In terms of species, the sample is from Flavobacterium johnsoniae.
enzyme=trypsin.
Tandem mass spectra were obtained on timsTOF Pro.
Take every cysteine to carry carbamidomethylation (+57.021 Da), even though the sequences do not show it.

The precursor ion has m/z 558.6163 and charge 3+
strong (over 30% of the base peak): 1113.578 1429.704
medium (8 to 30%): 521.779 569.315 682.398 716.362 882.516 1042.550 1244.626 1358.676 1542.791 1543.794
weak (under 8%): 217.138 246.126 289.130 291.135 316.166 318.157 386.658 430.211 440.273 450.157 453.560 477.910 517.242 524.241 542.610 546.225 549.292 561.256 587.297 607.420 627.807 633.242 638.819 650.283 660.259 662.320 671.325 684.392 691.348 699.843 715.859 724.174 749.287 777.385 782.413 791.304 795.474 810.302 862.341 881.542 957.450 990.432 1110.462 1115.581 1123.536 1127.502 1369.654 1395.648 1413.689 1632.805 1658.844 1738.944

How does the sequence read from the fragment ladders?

In neutral form, the 3+ precursor at m/z 558.6163 has a mass of 1672.827 Da.

y series (read from the C-terminus; start 19.018, water plus a proton):
y? 440.273: +421.255 = an unresolved gap
y? 569.315: +129.042 = E
y? 682.398: +113.083 = L/I
y? 795.474: +113.076 = L/I
y? 882.516: +87.042 = S
y? 1042.550: +160.034 = C(+57.02)
y? 1113.578: +71.028 = A
y? 1244.626: +131.048 = M
y? 1358.676: +114.050 = N
y? 1429.704: +71.028 = A
y? 1542.791: +113.087 = L/I
From: last y ion; to: whole peptide (MH+); difference: 131.04 = M

b ladder from the N-terminus, baseline proton = 1.007:
b? 316.166: +315.159 = an unresolved gap
b? 430.211: +114.045 = N
b? 561.256: +131.045 = M

Sequence with mass gaps: MLANMACSLLE[421.255]. L is written for L/I.

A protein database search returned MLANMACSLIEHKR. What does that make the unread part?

Gap 421.255 -> HKR (421.255)
Whole peptide: calculated 1672.821 Da, measured 1672.827.

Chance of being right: 0.99
Annotation:
217.138 → a2
316.166 → b3
430.211 → b4
440.273 → y3
453.560 → y11(3+)
521.779 → y8(2+)
561.256 → b5
569.315 → y4
671.325 → y11-NH3(2+)
682.398 → y5
795.474 → y6
882.516 → y7
1042.550 → y8
1113.578 → y9
1244.626 → y10
1358.676 → y11
1429.704 → y12
1542.791 → y13
1543.794 → y13 M+1